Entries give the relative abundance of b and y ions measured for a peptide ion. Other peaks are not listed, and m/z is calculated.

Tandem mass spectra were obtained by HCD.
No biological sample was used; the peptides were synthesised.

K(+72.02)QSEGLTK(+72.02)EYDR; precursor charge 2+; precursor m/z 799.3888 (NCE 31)
    Masse 175.119 Int. 3108 [y1]
    Masse 290.146 Int. 486 [y2]
    Masse 329.182 Int. 5879 [b2]
    Masse 358.185 Int. 228 [b6^2+]
    Masse 416.214 Int. 1987 [b3]
    Masse 442.211 Int. 58 [y6^2+]
    Masse 453.209 Int. 1271 [y3]
    Masse 545.257 Int. 246 [b4]
    Masse 582.252 Int. 1770 [y4]
    Masse 591.786 Int. 14 [y9^2+]
    Masse 602.278 Int. 65 [b5]
    Masse 635.302 Int. 240 [y10^2+]
    Masse 699.331 Int. 162 [y11^2+]
    Masse 715.362 Int. 346 [b6]
    Masse 782.368 Int. 1752 [y5]
    Masse 883.416 Int. 4041 [y6]
    Masse 996.500 Int. 554 [y7]
    Masse 1016.526 Int. 1847 [b8]
    Masse 1053.521 Int. 4260 [y8]
    Masse 1145.568 Int. 21 [b9]
    Masse 1182.564 Int. 1833 [y9]
    Masse 1269.596 Int. 10000 [y10]
    Masse 1397.654 Int. 1007 [y11]

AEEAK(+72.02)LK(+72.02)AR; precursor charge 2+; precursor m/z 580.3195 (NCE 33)
    Masse 175.119 Int. 3079 [y1]
    Masse 201.087 Int. 6816 [b2]
    Masse 246.156 Int. 3306 [y2]
    Masse 301.145 Int. 3386 [b5^2+]
    Masse 330.130 Int. 2062 [b3]
    Masse 380.240 Int. 521 [y5^2+]
    Masse 401.167 Int. 654 [b4]
    Masse 415.758 Int. 446 [y6^2+]
    Masse 446.272 Int. 5718 [y3]
    Masse 559.356 Int. 10000 [y4]
    Masse 601.283 Int. 454 [b5]
    Masse 759.472 Int. 6914 [y5]
    Masse 830.509 Int. 7446 [y6]
    Masse 959.552 Int. 8110 [y7]
    Masse 1088.595 Int. 355 [y8]

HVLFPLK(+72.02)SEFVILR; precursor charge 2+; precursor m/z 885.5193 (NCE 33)
    Masse 175.119 Int. 814 [y1]
    Masse 237.135 Int. 6680 [b2]
    Masse 288.203 Int. 226 [y2]
    Masse 350.219 Int. 2937 [b3]
    Masse 401.287 Int. 169 [y3]
    Masse 497.287 Int. 1523 [b4]
    Masse 500.355 Int. 138 [y4]
    Masse 594.340 Int. 55 [b5]
    Masse 637.379 Int. 493 [y10^2+]
    Masse 647.424 Int. 604 [y5]
    Masse 707.424 Int. 86 [b6]
    Masse 710.914 Int. 273 [y11^2+]
    Masse 776.466 Int. 230 [y6]
    Masse 863.499 Int. 926 [y7]
    Masse 907.540 Int. 116 [b7]
    Masse 994.572 Int. 74 [b8]
    Masse 1063.615 Int. 762 [y8]
    Masse 1123.615 Int. 122 [b9]
    Masse 1176.699 Int. 647 [y9]
    Masse 1270.683 Int. 92 [b10]
    Masse 1273.751 Int. 10000 [y10]
    Masse 1369.751 Int. 88 [b11]
    Masse 1420.820 Int. 3586 [y11]
    Masse 1482.836 Int. 65 [b12]
    Masse 1533.904 Int. 6309 [y12]
    Masse 1632.972 Int. 811 [y13]

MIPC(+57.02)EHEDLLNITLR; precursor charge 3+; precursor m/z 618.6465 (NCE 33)
    Masse 175.119 Int. 4229 [y1]
    Masse 245.132 Int. 1477 [b2]
    Masse 288.203 Int. 1039 [y2]
    Masse 342.185 Int. 313 [b3]
    Masse 389.251 Int. 2286 [y3]
    Masse 502.335 Int. 1426 [y4]
    Masse 612.341 Int. 1754 [y10^2+]
    Masse 616.378 Int. 4324 [y5]
    Masse 676.862 Int. 505 [y11^2+]
    Masse 729.462 Int. 2494 [y6]
    Masse 756.877 Int. 1595 [y12^2+]
    Masse 805.404 Int. 10000 [y13^2+]
    Masse 842.546 Int. 2058 [y7]
    Masse 957.573 Int. 2527 [y8]
    Masse 1086.615 Int. 3384 [y9]
    Masse 1223.674 Int. 2532 [y10]
    Masse 1352.717 Int. 1345 [y11]

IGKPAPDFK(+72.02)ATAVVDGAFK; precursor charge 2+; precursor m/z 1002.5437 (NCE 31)
    Masse 147.113 Int. 6187 [y1]
    Masse 171.113 Int. 651 [b2]
    Masse 294.181 Int. 4612 [y2]
    Masse 299.208 Int. 4917 [b3]
    Masse 365.218 Int. 407 [y3]
    Masse 396.261 Int. 1593 [b4]
    Masse 422.240 Int. 7983 [y4]
    Masse 467.298 Int. 7651 [b5]
    Masse 537.267 Int. 309 [y5]
    Masse 549.303 Int. 2974 [b10^2+]
    Masse 564.350 Int. 1771 [b6]
    Masse 636.335 Int. 4778 [y6]
    Masse 663.359 Int. 1904 [y12^2+]
    Masse 679.377 Int. 2396 [b7]
    Masse 735.404 Int. 1685 [y7]
    Masse 769.398 Int. 8081 [y14^2+]
    Masse 804.917 Int. 752 [y15^2+]
    Masse 806.441 Int. 2993 [y8]
    Masse 820.438 Int. 1124 [b16^2+]
    Masse 826.446 Int. 2517 [b8]
    Masse 853.443 Int. 10000 [y16^2+]
    Masse 907.488 Int. 2253 [y9]
    Masse 917.491 Int. 2507 [y17^2+]
    Masse 946.002 Int. 5083 [y18^2+]
    Masse 978.525 Int. 2378 [y10]
    Masse 1026.562 Int. 202 [b9]
    Masse 1097.599 Int. 109 [b10]
    Masse 1178.642 Int. 2561 [y11]
    Masse 1269.684 Int. 2788 [b12]
    Masse 1325.710 Int. 2443 [y12]
    Masse 1440.737 Int. 227 [y13]
    Masse 1467.821 Int. 262 [b14]
    Masse 1537.790 Int. 8745 [y14]
    Masse 1582.848 Int. 1938 [b15]
    Masse 1608.827 Int. 1301 [y15]
    Masse 1705.880 Int. 4229 [y16]
    Masse 1710.906 Int. 588 [b17]
    Masse 1857.974 Int. 324 [b18]

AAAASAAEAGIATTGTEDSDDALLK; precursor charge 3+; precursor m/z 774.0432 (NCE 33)
    Masse 143.081 Int. 8076 [b2]
    Masse 147.113 Int. 1388 [y1]
    Masse 214.119 Int. 10000 [b3]
    Masse 260.197 Int. 1545 [y2]
    Masse 285.156 Int. 2201 [b4]
    Masse 372.188 Int. 2001 [b5]
    Masse 373.281 Int. 454 [y3]
    Masse 443.225 Int. 1223 [b6]
    Masse 444.318 Int. 1805 [y4]
    Masse 514.262 Int. 633 [b7]
    Masse 559.345 Int. 1267 [y5]
    Masse 643.305 Int. 396 [b8]
    Masse 674.372 Int. 468 [y6]
    Masse 761.404 Int. 1691 [y7]
    Masse 771.363 Int. 588 [b10]
    Masse 876.431 Int. 1621 [y8]
    Masse 884.447 Int. 290 [b11]
    Masse 1005.474 Int. 817 [y9]
    Masse 1106.521 Int. 334 [y10]
    Masse 1163.543 Int. 1223 [y11]
    Masse 1264.590 Int. 521 [y12]
    Masse 1365.638 Int. 657 [y13]
    Masse 1436.675 Int. 388 [y14]

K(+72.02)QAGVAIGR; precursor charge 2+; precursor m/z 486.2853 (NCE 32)
    Masse 175.119 Int. 686 [y1]
    Masse 232.140 Int. 1139 [y2]
    Masse 258.169 Int. 9 [y5^2+]
    Masse 329.182 Int. 3250 [b2]
    Masse 345.224 Int. 661 [y3]
    Masse 386.227 Int. 161 [y8^2+]
    Masse 399.229 Int. 52 [b8^2+]
    Masse 400.219 Int. 1127 [b3]
    Masse 416.262 Int. 1930 [y4]
    Masse 457.241 Int. 164 [b4]
    Masse 515.330 Int. 648 [y5]
    Masse 556.309 Int. 168 [b5]
    Masse 572.352 Int. 3711 [y6]
    Masse 627.346 Int. 102 [b6]
    Masse 643.389 Int. 10000 [y7]
    Masse 740.430 Int. 13 [b7]
    Masse 771.447 Int. 2029 [y8]
    Masse 797.452 Int. 12 [b8]

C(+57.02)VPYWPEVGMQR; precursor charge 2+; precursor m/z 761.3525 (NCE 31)
    Masse 175.119 Int. 3384 [y1]
    Masse 260.106 Int. 2338 [b2]
    Masse 303.178 Int. 210 [y2]
    Masse 408.705 Int. 600 [y7^2+]
    Masse 491.239 Int. 810 [y4]
    Masse 501.745 Int. 558 [y8^2+]
    Masse 520.222 Int. 709 [b4]
    Masse 590.308 Int. 925 [y5]
    Masse 631.803 Int. 621 [y10^2+]
    Masse 706.302 Int. 33 [b5]
    Masse 719.350 Int. 724 [y6]
    Masse 816.403 Int. 10000 [y7]
    Masse 1002.483 Int. 2206 [y8]
    Masse 1088.487 Int. 41 [b9]
    Masse 1165.546 Int. 863 [y9]
    Masse 1262.599 Int. 4626 [y10]
    Masse 1361.667 Int. 19 [y11]

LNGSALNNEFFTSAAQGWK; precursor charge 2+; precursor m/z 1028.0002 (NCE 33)
    Masse 147.113 Int. 5073 [y1]
    Masse 228.134 Int. 4727 [b2]
    Masse 285.156 Int. 3540 [b3]
    Masse 333.192 Int. 2942 [y2]
    Masse 390.214 Int. 7246 [y3]
    Masse 443.225 Int. 1941 [b5]
    Masse 518.272 Int. 4521 [y4]
    Masse 589.309 Int. 6714 [y5]
    Masse 660.346 Int. 3428 [y6]
    Masse 747.378 Int. 7866 [y7]
    Masse 848.426 Int. 10000 [y8]
    Masse 995.495 Int. 9736 [y9]
    Masse 1142.563 Int. 8960 [y10]
    Masse 1271.605 Int. 3447 [y11]
    Masse 1499.691 Int. 4302 [y13]

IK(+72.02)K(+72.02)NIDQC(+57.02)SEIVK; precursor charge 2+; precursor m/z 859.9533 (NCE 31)
    Masse 147.113 Int. 1936 [y1]
    Masse 246.181 Int. 2888 [y2]
    Masse 314.207 Int. 10000 [b2]
    Masse 359.265 Int. 317 [y3]
    Masse 488.308 Int. 348 [y4]
    Masse 489.732 Int. 845 [y8^2+]
    Masse 514.324 Int. 4443 [b3]
    Masse 575.340 Int. 1571 [y5]
    Masse 603.295 Int. 376 [y10^2+]
    Masse 628.366 Int. 752 [b4]
    Masse 741.451 Int. 1035 [b5]
    Masse 856.477 Int. 100 [b6]
    Masse 863.429 Int. 238 [y7]
    Masse 978.456 Int. 74 [y8]
    Masse 984.536 Int. 649 [b7]
    Masse 1473.725 Int. 562 [b11]

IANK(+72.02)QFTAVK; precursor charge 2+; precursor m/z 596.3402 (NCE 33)
    Masse 147.113 Int. 8232 [y1]
    Masse 185.128 Int. 5981 [b2]
    Masse 246.181 Int. 2300 [y2]
    Masse 299.171 Int. 1411 [b3]
    Masse 317.218 Int. 3396 [y3]
    Masse 418.266 Int. 5908 [y4]
    Masse 438.235 Int. 386 [b7^2+]
    Masse 447.258 Int. 2386 [y7^2+]
    Masse 499.287 Int. 1138 [b4]
    Masse 504.280 Int. 1437 [y8^2+]
    Masse 539.798 Int. 507 [y9^2+]
    Masse 565.334 Int. 6030 [y5]
    Masse 627.346 Int. 508 [b5]
    Masse 693.393 Int. 8169 [y6]
    Masse 893.509 Int. 5645 [y7]
    Masse 946.499 Int. 410 [b8]
    Masse 1007.552 Int. 10000 [y8]
    Masse 1078.589 Int. 8955 [y9]

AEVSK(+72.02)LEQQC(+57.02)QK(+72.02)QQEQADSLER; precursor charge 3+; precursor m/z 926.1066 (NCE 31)
    Masse 175.119 Int. 5620 [y1]
    Masse 201.087 Int. 8887 [b2]
    Masse 300.155 Int. 3906 [b3]
    Masse 304.162 Int. 4861 [y2]
    Masse 345.674 Int. 65 [y6^2+]
    Masse 387.187 Int. 2073 [b4]
    Masse 409.704 Int. 351 [y7^2+]
    Masse 415.219 Int. 437 [b7^2+]
    Masse 417.246 Int. 3811 [y3]
    Masse 474.225 Int. 217 [y8^2+]
    Masse 479.248 Int. 106 [b8^2+]
    Masse 504.278 Int. 8599 [y4]
    Masse 538.254 Int. 688 [y9^2+]
    Masse 543.277 Int. 547 [b9^2+]
    Masse 587.304 Int. 3354 [b5]
    Masse 619.305 Int. 8223 [y5]
    Masse 690.342 Int. 8872 [y6]
    Masse 700.388 Int. 3157 [b6]
    Masse 702.342 Int. 926 [y11^2+]
    Masse 787.380 Int. 165 [b12^2+]
    Masse 818.400 Int. 9258 [y7]
    Masse 829.430 Int. 2324 [b7]
    Masse 846.386 Int. 87 [y13^2+]
    Masse 947.443 Int. 10000 [y8]
    Masse 957.489 Int. 2234 [b8]
    Masse 979.960 Int. 274 [b15^2+]
    Masse 1075.501 Int. 7207 [y9]
    Masse 1085.547 Int. 2510 [b9]
    Masse 1137.021 Int. 345 [b18^2+]
    Masse 1203.560 Int. 6714 [y10]
    Masse 1245.578 Int. 804 [b10]
    Masse 1373.637 Int. 23 [b11]
    Masse 1403.676 Int. 3994 [y11]
    Masse 1531.735 Int. 833 [y12]

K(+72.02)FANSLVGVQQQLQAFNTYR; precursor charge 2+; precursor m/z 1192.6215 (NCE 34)
    Masse 175.119 Int. 5029 [y1]
    Masse 338.182 Int. 2129 [y2]
    Masse 348.192 Int. 4014 [b2]
    Masse 419.229 Int. 6685 [b3]
    Masse 439.230 Int. 2573 [y3]
    Masse 533.272 Int. 1490 [b4]
    Masse 553.273 Int. 2401 [y4]
    Masse 620.304 Int. 1141 [b5]
    Masse 700.341 Int. 3005 [y5]
    Masse 771.378 Int. 3997 [y6]
    Masse 899.437 Int. 4043 [y7]
    Masse 1012.521 Int. 2329 [y8]
    Masse 1140.580 Int. 2247 [y9]
    Masse 1268.638 Int. 2310 [y10]
    Masse 1396.697 Int. 4709 [y11]
    Masse 1552.787 Int. 10000 [y13]
    Masse 1651.855 Int. 4546 [y14]

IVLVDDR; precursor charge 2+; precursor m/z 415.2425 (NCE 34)
    Masse 175.119 Int. 4441 [y1]
    Masse 213.160 Int. 2969 [b2]
    Masse 290.146 Int. 8203 [y2]
    Masse 309.166 Int. 70 [y5^2+]
    Masse 326.244 Int. 116 [b3]
    Masse 405.173 Int. 1431 [y3]
    Masse 504.241 Int. 2561 [y4]
    Masse 617.325 Int. 10000 [y5]
    Masse 716.394 Int. 2556 [y6]